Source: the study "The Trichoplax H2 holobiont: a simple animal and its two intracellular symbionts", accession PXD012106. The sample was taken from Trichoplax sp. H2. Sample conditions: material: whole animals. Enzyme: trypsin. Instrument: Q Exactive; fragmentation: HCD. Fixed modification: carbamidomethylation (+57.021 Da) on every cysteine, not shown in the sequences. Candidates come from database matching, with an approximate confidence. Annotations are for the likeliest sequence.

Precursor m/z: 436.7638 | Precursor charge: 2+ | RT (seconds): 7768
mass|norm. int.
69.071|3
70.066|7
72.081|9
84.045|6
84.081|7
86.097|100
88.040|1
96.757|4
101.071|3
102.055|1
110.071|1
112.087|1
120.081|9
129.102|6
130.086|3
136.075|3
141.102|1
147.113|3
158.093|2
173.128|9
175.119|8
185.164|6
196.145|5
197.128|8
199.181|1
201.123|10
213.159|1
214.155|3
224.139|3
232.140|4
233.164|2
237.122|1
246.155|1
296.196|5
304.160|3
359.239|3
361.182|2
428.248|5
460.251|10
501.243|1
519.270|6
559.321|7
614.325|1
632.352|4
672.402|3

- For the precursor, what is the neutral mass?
  That works out to 871.513 Da: (m/z − 1.00728) × 2.

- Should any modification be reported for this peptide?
  Negative.

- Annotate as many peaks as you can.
  y1 (175.119); y2 (232.140); y3 (361.182); y4 (460.251); y5 (559.321); y6 (672.402); b2 (201.123); y1-NH3 (158.093); b3-H2O (296.196); a2 (173.128); precursor-NH3++ (428.248); int. LV-CO (185.164); int. LV (213.159); imm. V (72.081); imm. E-H2O (84.045); imm. L/I (86.097); imm. E (102.055); imm. R-NH3 (112.087)

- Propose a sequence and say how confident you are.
  ISLVVEGR
Reliability: 99%
Also possible: none

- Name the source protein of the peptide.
  Rho GDP-dissociation inhibitor 3 (TRIADDRAFT_63598, B3RMN3, Trichoplax adhaerens), residues 69 to 76.

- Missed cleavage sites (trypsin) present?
  Zero.

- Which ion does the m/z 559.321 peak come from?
  The ion at m/z 559.321 is y5, corresponding to the last 5 residues (VVEGR), charge 1+.

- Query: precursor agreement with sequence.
  Compared with the calculated m/z (436.7636), the error amounts to +0.4 ppm.